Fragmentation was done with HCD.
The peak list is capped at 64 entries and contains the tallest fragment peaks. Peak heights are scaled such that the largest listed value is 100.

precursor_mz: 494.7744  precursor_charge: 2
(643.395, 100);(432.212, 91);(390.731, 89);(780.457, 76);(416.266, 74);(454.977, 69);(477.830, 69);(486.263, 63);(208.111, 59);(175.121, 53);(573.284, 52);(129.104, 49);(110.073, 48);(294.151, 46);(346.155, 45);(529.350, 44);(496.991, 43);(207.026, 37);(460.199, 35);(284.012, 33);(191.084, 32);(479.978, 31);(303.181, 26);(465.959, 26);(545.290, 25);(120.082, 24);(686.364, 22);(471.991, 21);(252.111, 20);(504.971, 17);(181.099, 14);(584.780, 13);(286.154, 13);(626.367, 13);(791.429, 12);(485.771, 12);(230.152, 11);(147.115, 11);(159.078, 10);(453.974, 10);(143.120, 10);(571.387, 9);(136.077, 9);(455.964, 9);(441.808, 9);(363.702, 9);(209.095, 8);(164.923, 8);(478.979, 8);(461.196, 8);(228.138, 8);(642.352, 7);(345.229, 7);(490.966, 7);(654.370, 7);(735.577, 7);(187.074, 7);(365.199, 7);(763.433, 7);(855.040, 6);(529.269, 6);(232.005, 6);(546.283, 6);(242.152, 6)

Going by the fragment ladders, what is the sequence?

Precursor: m/z 494.7744; charge: 2+; neutral mass: 987.534 Da.

y fragments, read from the C-terminus, starting with one water and one proton (19.018):
y1 175.121: +156.103 = R
y2 303.181: +128.060 = Q
y3 416.266: +113.085 = L/I
y4 529.350: +113.084 = L/I
y5 643.395: +114.045 = N
y6 780.457: +137.062 = H
Step from the last y ion to MH+: 208.08 = a gap that may be A + H (this step gives no order)

Series: b; read from: N-terminus; start: a proton (1.007):
b2 209.095: +208.088 = a gap that may be A + H (this step gives no order)
b3 346.155: +137.060 = H
b4 460.199: +114.044 = N
b5 573.284: +113.085 = L/I
b6 686.364: +113.080 = L/I
What is left from the last b ion to MH+ less water: 284.17 = a gap that may be Q + R (this step gives no order)

The steps fix [208.088]HNLLQR, where a mass stands for residues that they leave open. Mass does not tell L from I, so L stands for either.

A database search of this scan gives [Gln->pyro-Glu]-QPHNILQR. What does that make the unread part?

208.088 Da is [Gln->pyro-Glu]-QP, whose residues add up to 208.085.
Its calculated mass is 987.525 Da, and the precursor gives 987.534.

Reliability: 99%
What each peak is: 110.073 Imm-H, 175.121 y1, 181.099 a2, 191.084 b2-H2O, 209.095 b2, 228.138 int. NI, 242.152 int. LQ, 252.111 int. HN, 286.154 y2-NH3, 303.181 y2, 346.155 b3, 365.199 int. HNI, 390.731 y6(2+), 416.266 y3, 460.199 b4, 485.771 precursor-H2O(2+), 486.263 precursor-NH3(2+), 529.350 y4, 545.290 a5, 573.284 b5, 626.367 y5-NH3, 643.395 y5, 686.364 b6, 763.433 y6-NH3, 780.457 y6